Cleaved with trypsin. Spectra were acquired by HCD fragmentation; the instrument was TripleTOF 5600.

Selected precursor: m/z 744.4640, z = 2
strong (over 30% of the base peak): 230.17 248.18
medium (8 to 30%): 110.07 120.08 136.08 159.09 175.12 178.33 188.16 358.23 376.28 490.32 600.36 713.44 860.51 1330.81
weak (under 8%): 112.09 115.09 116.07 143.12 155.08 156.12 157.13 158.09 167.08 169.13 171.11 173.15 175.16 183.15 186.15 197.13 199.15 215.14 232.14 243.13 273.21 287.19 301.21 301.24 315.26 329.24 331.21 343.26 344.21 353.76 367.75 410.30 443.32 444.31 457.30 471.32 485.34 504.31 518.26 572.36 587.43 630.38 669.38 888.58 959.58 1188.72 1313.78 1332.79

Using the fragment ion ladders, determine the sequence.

Charge 2+ and m/z 744.4640 put the neutral mass of the precursor at 1486.913 Da.

y ions: C-terminus first, starting mass water plus a proton (19.018):
y1 175.12: +156.10 = R
y2 232.14: +57.02 = G
y3 331.21: +99.07 = V
y? 888.58: +557.37 = an open gap
Last y ion to whole peptide (MH+): 599.34 = an open gap

Starting from a proton (1.007), the b series reads from the N-terminus:
b1 301.21: +300.20 = A with the terminal +229.16
b2 358.23: +57.02 = G
b3 471.32: +113.09 = L/I
b4 600.36: +129.04 = E
b5 713.44: +113.08 = L/I
b6 860.51: +147.07 = F
b7 959.58: +99.07 = V

Across the two ladders, b 959.58 to the complement of y 331.21: 198.14 = a mass that would fit V + V

That gives (+229.16)-AGLELFV{198.14}VGR; these steps do not settle the rest. L stands for leucine or isoleucine, which have the same mass.

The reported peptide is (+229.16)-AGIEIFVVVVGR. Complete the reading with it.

198.14 Da is VV, whose residues add up to 198.137.
Total: 1486.907 Da calculated, 1486.913 Da from the precursor.

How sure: firm
Peak labels: whole tag 230.17; F immonium 120.08; y1 175.12; b4 600.36; b5 713.44; b6 860.51; b2 358.23; b1 301.21; a1 273.21; b3 471.32; b7 959.58; y1-NH3 158.09; R-NH3 immonium 112.09; y2 232.14; y3 331.21; a4 572.36; y8 888.58; a3 443.32